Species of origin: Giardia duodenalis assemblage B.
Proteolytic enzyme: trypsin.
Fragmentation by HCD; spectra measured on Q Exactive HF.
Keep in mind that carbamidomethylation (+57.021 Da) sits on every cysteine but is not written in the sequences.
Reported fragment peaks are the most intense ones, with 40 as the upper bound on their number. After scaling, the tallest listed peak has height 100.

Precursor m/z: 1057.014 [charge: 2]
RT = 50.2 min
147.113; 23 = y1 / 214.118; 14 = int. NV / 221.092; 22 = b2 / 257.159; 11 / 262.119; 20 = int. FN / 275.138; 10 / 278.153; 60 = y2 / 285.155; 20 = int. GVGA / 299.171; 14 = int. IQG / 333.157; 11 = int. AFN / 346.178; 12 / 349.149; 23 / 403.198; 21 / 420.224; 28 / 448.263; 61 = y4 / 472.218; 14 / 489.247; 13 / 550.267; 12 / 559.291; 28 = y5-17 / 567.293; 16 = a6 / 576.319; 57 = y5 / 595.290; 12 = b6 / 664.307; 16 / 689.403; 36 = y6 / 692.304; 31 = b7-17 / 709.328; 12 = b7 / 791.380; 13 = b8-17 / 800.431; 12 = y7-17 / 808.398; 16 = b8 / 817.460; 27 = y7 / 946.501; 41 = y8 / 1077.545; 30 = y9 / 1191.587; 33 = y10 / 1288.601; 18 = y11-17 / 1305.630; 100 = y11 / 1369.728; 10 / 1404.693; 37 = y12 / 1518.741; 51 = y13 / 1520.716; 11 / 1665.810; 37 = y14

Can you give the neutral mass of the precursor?
(m/z − 1.00728) × 2 = 2112.013 Da.

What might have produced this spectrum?
YGVGAFNVNNMEQIQGIMK
Assignment confidence: 99%

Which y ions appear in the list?
y1, y2, y4, y5, y6, y7, y8, y9, y10, y11, y12, y13 and y14.